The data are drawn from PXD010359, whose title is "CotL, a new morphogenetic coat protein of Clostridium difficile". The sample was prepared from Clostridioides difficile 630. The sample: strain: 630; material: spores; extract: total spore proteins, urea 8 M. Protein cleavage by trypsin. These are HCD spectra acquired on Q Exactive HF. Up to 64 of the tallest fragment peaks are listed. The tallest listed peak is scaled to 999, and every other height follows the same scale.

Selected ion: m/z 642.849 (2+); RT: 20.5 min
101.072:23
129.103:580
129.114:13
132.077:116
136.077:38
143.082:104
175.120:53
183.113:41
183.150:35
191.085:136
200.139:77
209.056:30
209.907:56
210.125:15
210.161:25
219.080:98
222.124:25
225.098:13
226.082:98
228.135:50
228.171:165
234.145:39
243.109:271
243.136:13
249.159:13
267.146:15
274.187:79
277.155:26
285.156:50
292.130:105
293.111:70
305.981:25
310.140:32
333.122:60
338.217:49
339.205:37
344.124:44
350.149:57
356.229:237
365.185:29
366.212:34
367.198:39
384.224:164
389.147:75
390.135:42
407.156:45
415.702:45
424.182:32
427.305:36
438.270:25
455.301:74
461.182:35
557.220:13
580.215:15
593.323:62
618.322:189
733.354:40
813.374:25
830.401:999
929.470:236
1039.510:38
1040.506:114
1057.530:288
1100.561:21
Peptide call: VKQVPDTNEVR
How sure: high
Mods: none; Molecular formula: C54H93N17O19; Theoretical neutral mass: 1283.6834 Da; Share of listed intensity explained: 51%; Bond coverage: 7 of 10; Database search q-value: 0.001; Source protein: Electron transfer flavoprotein small subunit (etfB1, Q188I4); Residues: 7-17; Observed mass: 1283.683 Da; Order not shown by the fragments: V1-K2, T7-E9
Matched peaks: y7 830.401, y9 1057.530, b3 356.229, y8 929.470, y5 618.322, b2 228.171, y9-17 1040.506, y2 274.187, internal QV-28 200.139, b4 455.301, y1 175.120, internal QV 228.135, b3-18 338.217, y7^2 415.702, y6 733.354, y9-18 1039.510, b3-17 339.205, a4 427.305, b4-17 438.270, b2-18 210.161, y7-17 813.374, immonium Q 101.072, internal PDTNE 557.220, immonium R 129.114